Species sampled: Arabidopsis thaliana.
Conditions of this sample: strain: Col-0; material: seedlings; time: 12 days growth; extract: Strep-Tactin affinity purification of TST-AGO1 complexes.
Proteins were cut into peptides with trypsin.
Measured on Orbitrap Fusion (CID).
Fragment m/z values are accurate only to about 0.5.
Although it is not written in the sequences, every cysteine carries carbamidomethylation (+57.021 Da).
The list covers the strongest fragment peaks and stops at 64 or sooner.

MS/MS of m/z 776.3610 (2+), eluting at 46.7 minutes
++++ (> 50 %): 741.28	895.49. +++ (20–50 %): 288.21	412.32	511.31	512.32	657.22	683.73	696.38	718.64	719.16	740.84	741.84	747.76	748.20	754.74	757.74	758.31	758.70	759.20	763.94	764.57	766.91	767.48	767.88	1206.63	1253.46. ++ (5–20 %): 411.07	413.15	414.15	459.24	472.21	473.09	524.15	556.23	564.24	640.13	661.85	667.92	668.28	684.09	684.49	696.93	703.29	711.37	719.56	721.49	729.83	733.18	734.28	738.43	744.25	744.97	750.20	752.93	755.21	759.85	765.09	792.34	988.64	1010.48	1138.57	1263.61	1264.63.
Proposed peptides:
1) GQIDQDPSFELM[Oxidation]R: almost certain
Mods: oxidation on M12
Precursor error: +2.5 ppm
Explained intensity: 21%
Backbone bonds with an ion: 7 of 12
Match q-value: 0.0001
Residues the ladder does not order: G1-Q2, P7-S8, E10-R13
Explained peaks:
895.49,y7
767.48,precursor-H2O++
657.22,b6
1253.46,y10
1138.57,y9
564.24,y4
711.37,y5
524.15,b5-H2O
414.15,b4
684.09,y11++
1010.48,y8
988.64,b9